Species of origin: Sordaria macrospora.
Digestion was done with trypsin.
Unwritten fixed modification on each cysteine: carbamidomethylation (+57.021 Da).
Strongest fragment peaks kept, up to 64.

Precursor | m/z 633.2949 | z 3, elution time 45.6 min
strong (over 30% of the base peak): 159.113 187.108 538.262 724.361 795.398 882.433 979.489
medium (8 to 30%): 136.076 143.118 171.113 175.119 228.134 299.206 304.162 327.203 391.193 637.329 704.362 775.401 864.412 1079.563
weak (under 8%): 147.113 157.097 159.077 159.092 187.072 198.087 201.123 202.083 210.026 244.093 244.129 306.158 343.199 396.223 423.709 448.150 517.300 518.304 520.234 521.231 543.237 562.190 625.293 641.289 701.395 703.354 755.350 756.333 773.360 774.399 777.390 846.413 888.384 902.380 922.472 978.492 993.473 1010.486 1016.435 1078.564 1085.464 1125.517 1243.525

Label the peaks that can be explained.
{"143.118": "a(2)", "157.097": "int VG", "159.077": "int SA", "159.113": "int SV-28", "171.113": "b(2)", "175.119": "y(1)", "187.108": "int SV", "202.083": "int NS", "228.134": "b(3)", "244.093": "int DQ", "299.206": "a(4)", "304.162": "y(2)", "327.203": "b(4)", "391.193": "y(3)", "521.231": "y(4)-17", "538.262": "y(4)", "625.293": "b(8)-17", "637.329": "y(5)", "724.361": "y(6)", "755.350": "b(9)-18", "756.333": "b(9)-17", "773.360": "b(9)", "777.390": "y(7)-18", "795.398": "y(7)", "864.412": "y(8)-18", "882.433": "y(8)", "888.384": "b(10)", "1010.486": "y(9)", "1085.464": "b(12)-18", "1125.517": "y(10)", "1243.525": "b(14)-18"}

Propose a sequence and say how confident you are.
AVGVNSGGMDQSASVFSER, 0.99